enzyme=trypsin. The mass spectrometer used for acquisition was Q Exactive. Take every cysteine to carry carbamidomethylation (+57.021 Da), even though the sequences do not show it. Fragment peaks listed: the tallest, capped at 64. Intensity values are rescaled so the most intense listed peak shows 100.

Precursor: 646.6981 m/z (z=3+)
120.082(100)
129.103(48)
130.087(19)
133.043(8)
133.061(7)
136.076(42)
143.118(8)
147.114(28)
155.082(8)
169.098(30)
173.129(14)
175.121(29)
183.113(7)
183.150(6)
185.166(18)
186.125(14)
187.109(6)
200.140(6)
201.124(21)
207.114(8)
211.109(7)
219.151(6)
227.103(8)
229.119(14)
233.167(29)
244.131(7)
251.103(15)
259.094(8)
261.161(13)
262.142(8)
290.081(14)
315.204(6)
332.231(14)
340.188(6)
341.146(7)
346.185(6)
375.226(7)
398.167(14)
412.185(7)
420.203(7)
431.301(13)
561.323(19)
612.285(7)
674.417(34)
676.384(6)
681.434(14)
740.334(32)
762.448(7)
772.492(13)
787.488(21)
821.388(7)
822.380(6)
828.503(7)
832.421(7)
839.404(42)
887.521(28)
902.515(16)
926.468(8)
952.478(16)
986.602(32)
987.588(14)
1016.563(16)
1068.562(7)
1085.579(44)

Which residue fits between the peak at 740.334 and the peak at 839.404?
Observed difference: 99.070. Matching residue: valine (V). Residue mass: 99.068.

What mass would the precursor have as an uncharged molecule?
Neutral mass: 1937.072 Da; formula: (m/z − 1.00728) × 3.

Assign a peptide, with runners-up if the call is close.
TNHTSAQVIVDLLDVGKK [firm, 99%]

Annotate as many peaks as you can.
129.10 = y1-18 | 130.09 = y1-17 | 147.11 = y1 | 315.20 = y3-17 | 332.23 = y3 | 420.20 = b8^2 | 431.30 = y4 | 612.29 = b6 | 740.33 = b7 | 772.49 = y7 | 821.39 = b8-18 | 822.38 = b8-17 | 832.42 = b16^2 | 839.40 = b8 | 887.52 = y8 | 952.48 = b9 | 986.60 = y9

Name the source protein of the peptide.
Peroxisomal fatty acid beta-oxidation multifunctional protein MFP2 (MFP2, Q9ZPI5), residues 465 to 482; number of other genes with the same peptide: 2.

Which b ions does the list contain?
b6, b7, b8, b9 and b16.

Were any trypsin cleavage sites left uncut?
The count is 1, after K17.

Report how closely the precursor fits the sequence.
m/z calculated: 646.6933. Resulting error: +7.4 ppm.